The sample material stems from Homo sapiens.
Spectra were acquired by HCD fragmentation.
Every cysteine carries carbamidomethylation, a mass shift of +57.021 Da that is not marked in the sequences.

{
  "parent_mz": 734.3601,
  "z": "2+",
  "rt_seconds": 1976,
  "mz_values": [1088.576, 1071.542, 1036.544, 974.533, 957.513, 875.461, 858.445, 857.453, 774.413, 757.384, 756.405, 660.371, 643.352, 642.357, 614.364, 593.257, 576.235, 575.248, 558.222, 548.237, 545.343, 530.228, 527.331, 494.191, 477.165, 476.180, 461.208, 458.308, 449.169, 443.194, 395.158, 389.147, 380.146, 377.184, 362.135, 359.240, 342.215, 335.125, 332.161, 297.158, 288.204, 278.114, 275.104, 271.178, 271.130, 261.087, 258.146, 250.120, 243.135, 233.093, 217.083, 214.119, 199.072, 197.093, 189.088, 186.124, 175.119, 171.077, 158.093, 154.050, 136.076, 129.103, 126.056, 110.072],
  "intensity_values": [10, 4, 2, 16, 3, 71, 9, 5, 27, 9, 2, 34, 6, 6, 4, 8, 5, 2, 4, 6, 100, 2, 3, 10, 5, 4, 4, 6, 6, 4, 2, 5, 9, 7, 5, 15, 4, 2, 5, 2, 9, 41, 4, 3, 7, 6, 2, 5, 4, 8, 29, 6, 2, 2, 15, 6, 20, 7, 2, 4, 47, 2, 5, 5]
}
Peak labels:
y1: 175.12
y2: 288.20
y3: 359.24
y4: 458.31
y5: 545.34
y6: 660.37
y7: 774.41
y8: 875.46
y9: 974.53
y10: 1088.58
b2: 217.08
b3: 380.15
b4: 494.19
b5: 593.26
y1-NH3: 158.09
y2-NH3: 271.18
y3-NH3: 342.22
y5-H2O: 527.33
y6-H2O: 642.36
y7-H2O: 756.41
y7-NH3: 757.38
y8-H2O: 857.45
y10-NH3: 1071.54
b2-H2O: 199.07
b3-H2O: 362.14
b4-H2O: 476.18
b4-NH3: 477.17
b5-H2O: 575.25
b5-NH3: 576.24
a2: 189.09
int. NV-CO: 186.12
int. NV: 214.12
int. YN-CO: 250.12
int. SVA: 258.15
int. YN: 278.11
int. YNV: 377.18
immonium Y: 136.08
Shortlist: {"SEYNVTNN(+0.98)SVALR": "99%"}
Modified residues: deamidation on N8
Share of listed intensity explained: 83%
Bonds covered: 11 of 12
Protein match: Cell division cycle 5-like protein (CDC5L, Q99459)
Taxon: Homo sapiens
Order not fixed by the main ion series: S1-E2